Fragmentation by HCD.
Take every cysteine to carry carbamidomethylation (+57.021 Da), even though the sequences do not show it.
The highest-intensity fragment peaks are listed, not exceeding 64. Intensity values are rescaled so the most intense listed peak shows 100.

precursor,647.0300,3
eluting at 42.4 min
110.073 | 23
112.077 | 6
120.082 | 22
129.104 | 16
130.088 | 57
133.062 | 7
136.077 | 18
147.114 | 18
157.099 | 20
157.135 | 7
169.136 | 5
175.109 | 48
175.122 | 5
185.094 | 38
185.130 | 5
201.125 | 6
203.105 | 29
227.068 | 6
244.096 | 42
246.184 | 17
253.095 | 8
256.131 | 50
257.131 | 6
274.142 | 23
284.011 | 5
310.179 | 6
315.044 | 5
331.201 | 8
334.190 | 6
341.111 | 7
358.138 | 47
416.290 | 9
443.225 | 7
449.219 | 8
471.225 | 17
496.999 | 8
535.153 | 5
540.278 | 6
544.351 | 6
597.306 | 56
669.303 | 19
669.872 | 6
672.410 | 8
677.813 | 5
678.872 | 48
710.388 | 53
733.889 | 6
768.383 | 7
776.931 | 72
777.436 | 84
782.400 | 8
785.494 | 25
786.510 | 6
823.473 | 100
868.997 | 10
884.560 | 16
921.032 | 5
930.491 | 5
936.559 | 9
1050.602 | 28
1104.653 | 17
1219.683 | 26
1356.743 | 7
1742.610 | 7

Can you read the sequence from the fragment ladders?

In neutral form, the 3+ precursor at m/z 647.0300 has a mass of 1938.068 Da.

From the C-terminus, the y series, with water plus one proton (19.018) as its origin:
y1 147.114: +128.096 = K
y2 246.184: +99.070 = V
y4 416.290: +170.106 = possibly A + V, or G + L/I
y5 544.351: +128.061 = Q
y6 672.410: +128.059 = Q
y7 785.494: +113.084 = L/I
y8 884.560: +99.066 = V
y10 1104.653: +220.093 = possibly G + Y
y11 1219.683: +115.030 = D
y12 1356.743: +137.060 = H
Remainder from the last y ion to MH+: 582.33 = a stretch that the mass alone does not identify

From a start of one proton (1.007), the b ions read from the N-terminal end:
b2 203.105: +202.098 = a gap consistent with T + T
b3 274.142: +71.037 = A

Across the two ladders, b 274.142 to the complement of y 1356.743: 309.20 = a stretch that the mass alone does not identify

That gives <202.098>A<309.20>HD<220.093>VLQQ<170.106>VK; these steps do not settle the rest. Each L may be isoleucine.

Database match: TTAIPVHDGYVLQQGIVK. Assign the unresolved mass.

202.098 = TT (calculated 202.095)
309.20 = IPV (calculated 309.205)
220.093 = GY (calculated 220.085)
170.106 = GI (calculated 170.106)
Whole peptide: calculated 1938.057 Da, measured 1938.068.

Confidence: firm, 99%
Assignments: Imm-H 110.073, y1-H2O+ 129.104, y1-NH3+ 130.088, Imm-Y 136.077, y1+ 147.114, internal-AI-CO 157.135, a2+ 175.109, b2-H2O+ 185.094, internal-AI 185.130, b2+ 203.105, y2+ 246.184, internal-HD 253.095, b3-H2O+ 256.131, b3+ 274.142, internal-PVH 334.190, y4+ 416.290, internal-PVHD 449.219, y5+ 544.351, internal-PVHDGY 669.303, y12-H2O++ 669.872, y6+ 672.410, y12++ 678.872, y14++ 776.931, y14++ 13C 777.436, b15-NH3++ 782.400, y7+ 785.494, y16++ 868.997, y8+ 884.560, y10+ 1104.653, y11+ 1219.683, y12+ 1356.743